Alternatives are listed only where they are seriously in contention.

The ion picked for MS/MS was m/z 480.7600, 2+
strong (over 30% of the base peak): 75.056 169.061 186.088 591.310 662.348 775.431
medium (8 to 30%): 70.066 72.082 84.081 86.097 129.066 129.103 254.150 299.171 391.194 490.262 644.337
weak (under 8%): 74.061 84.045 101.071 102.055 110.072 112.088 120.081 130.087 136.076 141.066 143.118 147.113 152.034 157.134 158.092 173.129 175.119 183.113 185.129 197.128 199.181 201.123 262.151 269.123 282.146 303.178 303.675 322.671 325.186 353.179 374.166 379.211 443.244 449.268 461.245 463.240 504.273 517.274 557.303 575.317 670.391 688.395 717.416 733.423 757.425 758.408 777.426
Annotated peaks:
* 262.15 = y2 +RS
* 391.19 = y3 +E
* 490.26 = y4 +V
* 591.31 = y5 +T
* 662.35 = y6 +A
* 775.43 = y7 +L
* 186.09 = b2 +[Carbamyl]-AA
* 299.17 = b3 +L
* 374.17 = y3-NH3
* 644.34 = y6-H2O
* 322.67 = y6-H2O^2+
* 757.43 = y7-H2O
* 758.41 = y7-NH3
* 379.21 = y7-H2O^2+
* 158.09 = a2
* 157.13 = int. AL-CO
* 173.13 = int. TV-CO
* 183.11 = int. TV-H2O
* 185.13 = int. AL
* 201.12 = int. TV
* 72.08 = Imm-V
* 74.06 = Imm-T
* 84.05 = Imm-E-H2O
* 86.10 = Imm-L/I
* 102.06 = Imm-E
* 112.09 = Imm-R-NH3
Proposed peptide: [Carbamyl]-AALATVERS
Assignment confidence: medium, 70%
Measured neutral mass: 959.505 Da

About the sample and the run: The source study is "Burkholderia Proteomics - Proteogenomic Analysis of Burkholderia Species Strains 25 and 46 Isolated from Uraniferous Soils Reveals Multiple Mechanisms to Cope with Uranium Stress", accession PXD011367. Origin (species): Burkholderia sp. H5.7(2011). The sample: strain: SRS-46; genome: SAMN08567954; material: cells; treatment: uranyl nitrate; dose: 1000 µM uranium; time: 1 day; medium: 4 M medium with 0.04% yeast extract. The proteins had been digested by trypsin. Measured on Q Exactive.